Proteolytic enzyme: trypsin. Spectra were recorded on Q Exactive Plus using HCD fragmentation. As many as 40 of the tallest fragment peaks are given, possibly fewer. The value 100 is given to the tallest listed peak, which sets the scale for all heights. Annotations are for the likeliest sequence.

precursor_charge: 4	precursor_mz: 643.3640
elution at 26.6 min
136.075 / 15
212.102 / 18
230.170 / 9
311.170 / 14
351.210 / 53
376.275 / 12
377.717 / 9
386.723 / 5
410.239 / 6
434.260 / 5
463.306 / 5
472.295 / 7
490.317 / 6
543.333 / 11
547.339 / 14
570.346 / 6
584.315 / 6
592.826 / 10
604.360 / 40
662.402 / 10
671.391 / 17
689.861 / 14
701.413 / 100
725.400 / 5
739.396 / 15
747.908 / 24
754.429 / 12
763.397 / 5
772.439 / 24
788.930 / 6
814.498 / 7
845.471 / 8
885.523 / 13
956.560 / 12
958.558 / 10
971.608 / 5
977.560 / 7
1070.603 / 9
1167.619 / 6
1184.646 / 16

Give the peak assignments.
376.275,y1
490.317,y2
547.339,y3
604.360,y4
701.413,y5
351.210,y5(2+)
814.498,y6
977.560,y7
472.295,b2
543.333,b3
671.391,b4
772.439,b5
885.523,b6
956.560,b7
1070.603,b8
1184.646,b9
754.429,b5-H2O
1167.619,b9-NH3
212.102,NP internal
311.170,PNV internal
410.239,PNVV internal
136.075,immonium Y
230.170,tag ion

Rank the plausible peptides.
[TMT6plex]-EIAQTLANNPNVVYLPGGNK[TMT6plex], very strong, 99%

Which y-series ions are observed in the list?
y1, y2, y3, y4, y5, y6 and y7.

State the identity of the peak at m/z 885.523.
Peak m/z 885.523 -> b6: the first 6 residues (EIAQTL), charge 1+.

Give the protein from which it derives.
Prohibitin (CTHT_0063420, G0SEE1, Chaetomium thermophilum), residues 246 to 265.

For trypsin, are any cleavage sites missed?
Zero.